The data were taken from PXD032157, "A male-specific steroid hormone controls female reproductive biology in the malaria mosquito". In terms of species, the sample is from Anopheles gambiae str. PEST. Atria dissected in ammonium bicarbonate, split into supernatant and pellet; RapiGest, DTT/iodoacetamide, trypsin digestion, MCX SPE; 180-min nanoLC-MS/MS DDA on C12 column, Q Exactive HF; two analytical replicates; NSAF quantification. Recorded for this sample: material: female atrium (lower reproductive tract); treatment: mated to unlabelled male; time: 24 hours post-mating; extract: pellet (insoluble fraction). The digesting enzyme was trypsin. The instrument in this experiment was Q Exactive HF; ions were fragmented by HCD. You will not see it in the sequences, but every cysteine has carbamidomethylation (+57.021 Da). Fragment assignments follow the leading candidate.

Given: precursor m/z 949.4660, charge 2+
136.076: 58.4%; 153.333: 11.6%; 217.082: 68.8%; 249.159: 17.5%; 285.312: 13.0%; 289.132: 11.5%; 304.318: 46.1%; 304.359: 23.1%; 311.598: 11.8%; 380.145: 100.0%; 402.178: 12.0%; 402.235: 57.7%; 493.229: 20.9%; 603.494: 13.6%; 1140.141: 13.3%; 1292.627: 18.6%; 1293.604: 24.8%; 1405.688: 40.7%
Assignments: 136.08 is immonium Y | 217.08 is b2+ | 289.13 is internal CK | 380.15 is b3+ | 402.24 is y4+ | 493.23 is b4+ | 1405.69 is y13+
Peptide call: SEYILDDSTAICKPASK, 90%
PTMs: only the fixed ones
Calculated monoisotopic mass: 1896.9139 Da
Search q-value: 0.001